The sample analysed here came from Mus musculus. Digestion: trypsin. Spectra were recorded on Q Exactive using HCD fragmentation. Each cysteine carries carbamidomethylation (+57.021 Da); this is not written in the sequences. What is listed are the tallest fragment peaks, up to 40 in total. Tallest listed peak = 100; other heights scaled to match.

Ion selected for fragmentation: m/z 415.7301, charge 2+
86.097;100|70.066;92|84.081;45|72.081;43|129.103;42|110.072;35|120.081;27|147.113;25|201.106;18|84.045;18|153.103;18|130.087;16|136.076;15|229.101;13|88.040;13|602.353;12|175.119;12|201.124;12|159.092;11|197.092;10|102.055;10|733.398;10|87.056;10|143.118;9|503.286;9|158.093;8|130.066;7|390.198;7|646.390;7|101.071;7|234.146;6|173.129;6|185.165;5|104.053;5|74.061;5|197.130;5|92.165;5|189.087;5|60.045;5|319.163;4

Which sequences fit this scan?
PMVLAGDK
Conf.: 0.99

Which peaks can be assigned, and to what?
| m/z | ion |
|---|---|
| 70.066 | Imm-P |
| 72.081 | Imm-V |
| 84.081 | Imm-K-NH3 |
| 86.097 | Imm-L/I |
| 88.040 | Imm-D |
| 104.053 | Imm-M |
| 129.103 | y1-H2O |
| 130.087 | y1-NH3 |
| 147.113 | y1 |
| 201.106 | a2 |
| 229.101 | b2 |
| 319.163 | y3 |
| 390.198 | y4 |
| 503.286 | y5 |
| 602.353 | y6 |
| 733.398 | y7 |